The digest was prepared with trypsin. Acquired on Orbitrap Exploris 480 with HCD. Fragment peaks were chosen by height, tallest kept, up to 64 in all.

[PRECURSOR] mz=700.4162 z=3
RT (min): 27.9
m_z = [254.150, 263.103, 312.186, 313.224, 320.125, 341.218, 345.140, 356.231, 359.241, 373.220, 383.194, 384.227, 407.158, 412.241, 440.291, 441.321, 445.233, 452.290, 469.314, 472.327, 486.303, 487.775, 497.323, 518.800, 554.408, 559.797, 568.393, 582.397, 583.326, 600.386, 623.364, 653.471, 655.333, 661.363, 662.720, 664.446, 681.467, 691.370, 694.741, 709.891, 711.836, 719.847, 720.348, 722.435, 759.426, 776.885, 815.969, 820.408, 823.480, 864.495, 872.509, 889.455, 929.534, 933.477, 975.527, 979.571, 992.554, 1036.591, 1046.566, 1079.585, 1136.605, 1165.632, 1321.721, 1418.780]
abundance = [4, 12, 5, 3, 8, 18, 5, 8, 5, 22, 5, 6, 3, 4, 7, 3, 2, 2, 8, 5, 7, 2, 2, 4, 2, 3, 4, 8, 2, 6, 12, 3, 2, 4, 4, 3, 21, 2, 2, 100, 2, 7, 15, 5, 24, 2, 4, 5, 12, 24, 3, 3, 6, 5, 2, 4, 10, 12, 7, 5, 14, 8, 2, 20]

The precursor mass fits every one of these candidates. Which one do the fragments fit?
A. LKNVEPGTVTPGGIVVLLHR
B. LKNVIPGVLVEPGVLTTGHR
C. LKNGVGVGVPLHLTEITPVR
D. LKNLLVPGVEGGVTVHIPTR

Candidate D.

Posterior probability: 99%
Identified fragments:
254.150 VPG internal
312.186 y5 2+
341.218 NLL internal
356.231 b3
373.220 y3
383.194 PGVE internal
412.241 y7 2+
440.291 NLLV internal
441.321 a4
452.290 b4-NH3
469.314 b4
486.303 y4
518.800 y10 2+
582.397 b5
583.326 y11 2+
623.364 y5
653.471 a6
661.363 y13 2+
662.720 y19 3+
664.446 b6-NH3
681.467 b6
694.741 parent-NH3 3+
709.891 y14 2+
722.435 y6
759.426 y15 2+
815.969 y16 2+
823.480 y7
872.509 y17 2+
929.534 y18 2+
979.571 y9
1036.591 y10
1165.632 y11
1321.721 y13
1418.780 y14